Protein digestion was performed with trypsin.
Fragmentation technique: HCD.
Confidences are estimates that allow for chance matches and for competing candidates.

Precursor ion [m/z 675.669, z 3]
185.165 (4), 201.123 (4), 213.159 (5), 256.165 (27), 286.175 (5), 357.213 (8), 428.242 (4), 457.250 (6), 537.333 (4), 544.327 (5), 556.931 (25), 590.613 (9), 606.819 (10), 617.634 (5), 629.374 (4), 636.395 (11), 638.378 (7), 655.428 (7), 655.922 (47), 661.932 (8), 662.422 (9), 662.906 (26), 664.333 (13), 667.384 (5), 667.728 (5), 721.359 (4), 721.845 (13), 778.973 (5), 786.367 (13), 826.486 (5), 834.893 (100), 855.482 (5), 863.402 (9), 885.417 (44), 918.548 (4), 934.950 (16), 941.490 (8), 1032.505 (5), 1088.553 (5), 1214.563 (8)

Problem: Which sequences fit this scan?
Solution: (carb)-LVTPEDDELDELRPGQR
P(correct): 99%

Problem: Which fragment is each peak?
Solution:
- int. VT, 201.123
- b2, 256.165
- b3, 357.213
- y7++, 428.242
- y4, 457.250
- y14+++, 556.931
- y15+++, 590.613
- y10++, 606.819
- y11++, 664.333
- y12++, 721.845
- y13++, 786.367
- y14++, 834.893
- y7, 855.482
- y15++, 885.417
- y16++, 934.950